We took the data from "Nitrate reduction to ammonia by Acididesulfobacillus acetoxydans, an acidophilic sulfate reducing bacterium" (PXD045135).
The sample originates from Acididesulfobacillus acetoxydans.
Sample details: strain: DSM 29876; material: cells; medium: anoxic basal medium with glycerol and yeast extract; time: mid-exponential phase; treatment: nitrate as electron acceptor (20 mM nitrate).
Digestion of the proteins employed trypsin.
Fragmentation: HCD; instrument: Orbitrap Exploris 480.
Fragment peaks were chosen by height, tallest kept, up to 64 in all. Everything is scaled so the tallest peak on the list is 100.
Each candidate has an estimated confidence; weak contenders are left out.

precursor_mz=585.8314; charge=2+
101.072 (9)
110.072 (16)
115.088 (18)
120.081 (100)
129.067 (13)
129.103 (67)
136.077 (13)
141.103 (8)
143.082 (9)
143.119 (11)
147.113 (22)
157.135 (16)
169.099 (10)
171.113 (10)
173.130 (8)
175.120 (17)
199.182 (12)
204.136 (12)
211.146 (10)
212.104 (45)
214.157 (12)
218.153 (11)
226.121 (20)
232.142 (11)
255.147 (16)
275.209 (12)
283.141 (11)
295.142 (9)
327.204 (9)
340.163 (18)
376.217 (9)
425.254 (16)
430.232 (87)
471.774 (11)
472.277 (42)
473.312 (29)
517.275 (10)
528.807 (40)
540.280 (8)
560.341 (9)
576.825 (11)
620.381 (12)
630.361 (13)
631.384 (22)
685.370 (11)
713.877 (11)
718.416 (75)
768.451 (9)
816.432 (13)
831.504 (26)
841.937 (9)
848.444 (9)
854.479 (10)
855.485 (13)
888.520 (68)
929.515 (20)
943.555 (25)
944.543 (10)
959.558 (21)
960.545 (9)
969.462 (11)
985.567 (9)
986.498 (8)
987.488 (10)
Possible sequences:
* GGPAGLSAALSAAK	0.99
Modifications: none
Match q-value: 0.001
From protein: Protein FixC (DEACI_2543, A0A8S0VXG4)
Residues: 11-24
Organism: Acididesulfobacillus acetoxydans
Ions assigned: 129.103 -> y1-H2O, 147.113 -> y1, 212.104 -> b3, 218.153 -> y2, 226.121 -> internal-GPA, 255.147 -> a4, 283.141 -> b4, 340.163 -> b5, 376.217 -> y4, 471.774 -> y11-NH3++, 472.277 -> y5-NH3, 528.807 -> y12++, 540.280 -> b7, 560.341 -> y6, 576.825 -> precursor-H2O++, 631.384 -> y7, 718.416 -> y8, 831.504 -> y9, 888.520 -> y10, 959.558 -> y11